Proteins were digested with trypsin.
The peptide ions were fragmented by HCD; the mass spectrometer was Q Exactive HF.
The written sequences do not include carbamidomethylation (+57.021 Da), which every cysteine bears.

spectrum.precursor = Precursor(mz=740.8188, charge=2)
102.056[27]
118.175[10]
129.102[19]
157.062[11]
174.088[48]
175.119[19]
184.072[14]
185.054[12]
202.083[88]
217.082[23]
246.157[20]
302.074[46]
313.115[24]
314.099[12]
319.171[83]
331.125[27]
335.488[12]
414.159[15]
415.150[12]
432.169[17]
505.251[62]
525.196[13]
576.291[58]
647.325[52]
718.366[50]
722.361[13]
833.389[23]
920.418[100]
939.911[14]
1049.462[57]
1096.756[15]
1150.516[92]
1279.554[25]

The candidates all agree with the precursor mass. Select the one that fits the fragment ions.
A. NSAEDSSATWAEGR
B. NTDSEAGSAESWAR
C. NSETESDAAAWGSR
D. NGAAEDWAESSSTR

Best fit: C

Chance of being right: 0.99
Labelled peaks:
920.418	y9
1150.516	y11
202.083	b2
319.171	y3
505.251	y4
576.291	y5
1049.462	y10
647.325	y6
718.366	y7
174.088	a2
102.056	imm E
331.125	b3
1279.554	y12
313.115	b3-H2O
217.082	SE internal
833.389	y8
175.119	y1
432.169	b4
414.159	b4-H2O
184.072	b2-H2O
314.099	b3-NH3
185.054	b2-NH3
415.150	b4-NH3